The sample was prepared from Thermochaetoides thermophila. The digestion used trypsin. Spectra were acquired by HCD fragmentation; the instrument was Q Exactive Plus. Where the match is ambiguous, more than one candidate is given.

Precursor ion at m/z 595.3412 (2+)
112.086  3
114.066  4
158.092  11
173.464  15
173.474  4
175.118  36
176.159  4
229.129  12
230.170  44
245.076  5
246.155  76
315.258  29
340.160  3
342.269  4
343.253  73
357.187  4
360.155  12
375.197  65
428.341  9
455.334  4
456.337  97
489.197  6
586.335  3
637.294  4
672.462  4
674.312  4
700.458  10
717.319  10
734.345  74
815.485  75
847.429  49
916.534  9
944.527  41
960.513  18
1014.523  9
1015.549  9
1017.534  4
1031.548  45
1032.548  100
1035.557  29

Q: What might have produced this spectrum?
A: [+229.1629]-IIPFDEAR (confident)

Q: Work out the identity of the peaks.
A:
112.086: imm R-NH3
158.092: y1-NH3
175.118: y1
229.129: y2-NH3
230.170: tag ion
245.076: int DE
246.155: y2
315.258: a1
343.253: b1
357.187: y3-H2O
360.155: int PFD
375.197: y3
428.341: a2
456.337: b2
489.197: int PFDE
586.335: p-H2O^2
637.294: y5
672.462: a4
700.458: b4
717.319: y6-NH3
734.345: y6
815.485: b5
847.429: y7
916.534: a6
944.527: b6

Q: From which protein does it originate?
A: Glutathione S-transferase-like protein (CTHT_0020140, G0S391, Chaetomium thermophilum), residues 125 to 132.

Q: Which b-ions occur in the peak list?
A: b1, b2, b4, b5 and b6.

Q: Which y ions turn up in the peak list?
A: y1, y2, y3, y5, y6 and y7.